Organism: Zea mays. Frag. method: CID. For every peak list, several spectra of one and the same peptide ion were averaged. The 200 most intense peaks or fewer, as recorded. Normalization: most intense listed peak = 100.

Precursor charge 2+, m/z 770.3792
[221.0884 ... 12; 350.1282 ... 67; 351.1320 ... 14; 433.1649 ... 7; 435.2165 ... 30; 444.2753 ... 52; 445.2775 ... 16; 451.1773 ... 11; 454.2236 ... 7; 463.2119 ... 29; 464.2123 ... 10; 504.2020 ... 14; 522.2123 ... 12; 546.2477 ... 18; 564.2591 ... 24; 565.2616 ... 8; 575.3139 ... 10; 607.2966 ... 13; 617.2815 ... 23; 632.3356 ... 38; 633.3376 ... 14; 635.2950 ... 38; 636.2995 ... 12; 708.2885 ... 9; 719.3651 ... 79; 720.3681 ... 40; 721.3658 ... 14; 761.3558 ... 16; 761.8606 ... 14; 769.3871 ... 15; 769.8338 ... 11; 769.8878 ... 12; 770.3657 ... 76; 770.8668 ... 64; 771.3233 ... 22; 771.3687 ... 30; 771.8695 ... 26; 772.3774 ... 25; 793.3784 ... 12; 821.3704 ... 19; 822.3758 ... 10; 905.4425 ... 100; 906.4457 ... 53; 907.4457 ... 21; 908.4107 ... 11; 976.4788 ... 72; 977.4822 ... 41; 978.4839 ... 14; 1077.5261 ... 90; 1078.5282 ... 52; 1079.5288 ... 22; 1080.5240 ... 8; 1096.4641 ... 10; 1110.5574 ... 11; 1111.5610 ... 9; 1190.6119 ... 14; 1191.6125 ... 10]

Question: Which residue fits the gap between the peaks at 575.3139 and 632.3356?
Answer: Here the gap is 57.0217, a match for glycine (G) with its residue mass of 57.0215.

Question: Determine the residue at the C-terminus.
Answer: The residue is lysine (K).

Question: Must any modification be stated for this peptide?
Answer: Modifications to report: none.

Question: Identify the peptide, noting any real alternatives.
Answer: YGEITAWSGMPTVK
Confidence: very strong

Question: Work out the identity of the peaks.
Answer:
b2	221.0884
b3	350.1282
b3 M+1	351.1320
a4	435.2165
y4	444.2753
y4 M+1	445.2775
b4	463.2119
b4 M+1	464.2123
b5-H2O	546.2477
b5	564.2591
b5 M+1	565.2616
y5	575.3139
a6	607.2966
b6-H2O	617.2815
y6	632.3356
y6 M+1	633.3376
b6	635.2950
b6 M+1	636.2995
y7	719.3651
y7 M+1	720.3681
y7 M+2	721.3658
parent++	770.3657
parent++ M+1	770.8668
parent++ M+2	771.3687
parent++ M+3	771.8695
a7	793.3784
b7	821.3704
b7 M+1	822.3758
y8	905.4425
y8 M+1	906.4457
y8 M+2	907.4457
b8	908.4107
y9	976.4788
y9 M+1	977.4822
y9 M+2	978.4839
y10	1077.5261
y10 M+1	1078.5282
y10 M+2	1079.5288
y10 M+3	1080.5240
b10	1096.4641
y11	1190.6119
y11 M+1	1191.6125

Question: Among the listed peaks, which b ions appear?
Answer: b2, b3, b4, b5, b6, b7, b8 and b10.